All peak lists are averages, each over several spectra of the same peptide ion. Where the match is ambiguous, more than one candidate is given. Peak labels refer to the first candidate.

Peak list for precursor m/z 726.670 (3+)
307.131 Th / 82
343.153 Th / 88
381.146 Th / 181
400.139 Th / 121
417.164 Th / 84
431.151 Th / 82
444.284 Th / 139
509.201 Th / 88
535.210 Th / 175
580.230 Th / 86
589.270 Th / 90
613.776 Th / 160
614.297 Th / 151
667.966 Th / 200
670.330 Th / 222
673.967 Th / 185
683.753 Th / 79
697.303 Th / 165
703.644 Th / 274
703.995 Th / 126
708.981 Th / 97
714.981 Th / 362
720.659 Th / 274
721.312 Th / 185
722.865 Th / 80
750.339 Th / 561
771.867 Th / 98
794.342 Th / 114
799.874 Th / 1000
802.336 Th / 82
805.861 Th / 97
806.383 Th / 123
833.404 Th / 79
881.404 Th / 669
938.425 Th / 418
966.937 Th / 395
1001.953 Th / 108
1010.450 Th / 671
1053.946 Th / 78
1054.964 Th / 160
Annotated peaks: 444.28 is y4 | 833.40 is y7 | 613.78 is y10^2 | 670.33 is y11^2 | 750.34 is y12^2 | 799.87 is y13^2 | 881.40 is y14^2 | 938.43 is y15^2 | 966.94 is y16^2 | 1010.45 is y17^2 | 673.97 is y17^3 | 1053.95 is y18^2 | 417.16 is b5 | 580.23 is b6 | 802.34 is b14^2 | 1001.95 is y17-NH3^2 | 400.14 is b5-NH3 | 720.66 is prec-H2O^3
Likeliest peptide: ASSGNYVC[Carbamidomethyl]LHQQEEMPSLK
Chance of being right: 0.99
Competing matches: none
Modified residues: carbamidomethylation on C8 | Formula: C91H144N26O32S2 | Bonds covered: 12 of 18 | Order not shown by the fragments: H10-Q12, P16-K19

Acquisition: The biological source of the sample is Zea mays. The fragments were produced by CID.